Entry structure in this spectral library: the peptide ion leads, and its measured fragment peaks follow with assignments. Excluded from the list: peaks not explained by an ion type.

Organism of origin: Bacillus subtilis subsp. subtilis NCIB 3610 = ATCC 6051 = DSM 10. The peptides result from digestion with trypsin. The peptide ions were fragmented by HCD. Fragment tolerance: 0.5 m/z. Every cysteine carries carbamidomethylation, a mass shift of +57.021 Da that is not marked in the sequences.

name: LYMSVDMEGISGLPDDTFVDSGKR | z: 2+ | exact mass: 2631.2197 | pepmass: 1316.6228
mass, abundance, Ion
249.15, 308, a2
277.13, 573, b2
360.18, 161, y3
408.19, 140, b3
447.23, 1000, y4
448.16, 226, y4 isotope
477.23, 139, b4-H2O
495.23, 158, b4
545.09, 75, y5-NH3
562.16, 431, y5
563.21, 155, y5 isotope
576.16, 143, b5-H2O
577.28, 71, b5-H2O isotope
594.22, 69, b5
661.31, 167, y6
662.35, 67, y6 isotope
675.44, 99, y12 2+
709.19, 265, b6
710.21, 120, b6 isotope
808.32, 89, y7
909.34, 507, y8
910.42, 290, y8 isotope
962.48, 107, y18 2+
969.23, 85, b8
1008.37, 107, b9-H2O
1024.44, 321, y9
1025.57, 189, y9 isotope
1139.56, 120, y10 or b10
END
Match confidence: 99%